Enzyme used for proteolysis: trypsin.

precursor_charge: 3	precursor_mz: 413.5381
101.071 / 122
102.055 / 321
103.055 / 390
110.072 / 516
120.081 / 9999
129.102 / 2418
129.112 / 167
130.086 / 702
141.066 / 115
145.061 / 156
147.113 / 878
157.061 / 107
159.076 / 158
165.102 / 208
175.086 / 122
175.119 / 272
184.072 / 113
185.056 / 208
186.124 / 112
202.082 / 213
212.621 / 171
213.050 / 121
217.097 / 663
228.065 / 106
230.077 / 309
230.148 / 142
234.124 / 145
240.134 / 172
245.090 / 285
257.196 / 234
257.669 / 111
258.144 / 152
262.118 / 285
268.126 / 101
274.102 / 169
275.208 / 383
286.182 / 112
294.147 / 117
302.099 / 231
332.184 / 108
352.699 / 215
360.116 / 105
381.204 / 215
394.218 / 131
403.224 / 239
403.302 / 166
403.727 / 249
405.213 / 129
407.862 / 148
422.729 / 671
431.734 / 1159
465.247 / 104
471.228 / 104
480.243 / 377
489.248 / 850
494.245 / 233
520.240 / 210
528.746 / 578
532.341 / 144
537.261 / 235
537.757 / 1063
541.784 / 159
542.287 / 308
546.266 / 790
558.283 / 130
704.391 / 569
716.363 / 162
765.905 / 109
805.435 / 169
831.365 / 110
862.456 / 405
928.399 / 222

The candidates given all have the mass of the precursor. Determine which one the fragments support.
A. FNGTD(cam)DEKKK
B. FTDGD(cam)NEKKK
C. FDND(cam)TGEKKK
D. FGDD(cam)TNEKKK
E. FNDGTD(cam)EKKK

FNDGTD(cam)EKKK, option E. Ion types: b and y; matched: 7 for A, 5 for B, 7 for C, 5 for D and 13 for E.

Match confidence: probable
Could also be: FNDGTDE(cam)KKK (unlikely)
Peak identities, assuming the first:
120.081: imm. F
129.102: y1-H2O
431.734: y7^2+
537.757: y9-NH3^2+
147.113: y1
489.248: y8^2+
546.266: y9^2+
130.086: y1-NH3
422.729: y7-H2O^2+
704.391: y5
862.456: y7
275.208: y2
480.243: y8-H2O^2+
102.055: imm. E
230.077: internal ND
262.118: b2
245.090: b2-NH3
403.727: y6^2+ M+1
403.224: y6^2+
537.261: y9-H2O^2+
257.196: y2-H2O
302.099: internal D(cam)E
352.699: y5^2+
202.082: internal ND-CO
240.134: internal EK-H2O
805.435: y6
274.102: internal TD(cam)
403.302: y3
159.076: internal GT
258.144: internal EK
407.862: prec-NH3^3+
234.124: a2
532.341: y4
230.148: internal EK-CO
394.218: y6-H2O^2+
558.283: internal D(cam)EKK
141.066: internal GT-H2O
257.669: y4-H2O^2+
360.116: b3-NH3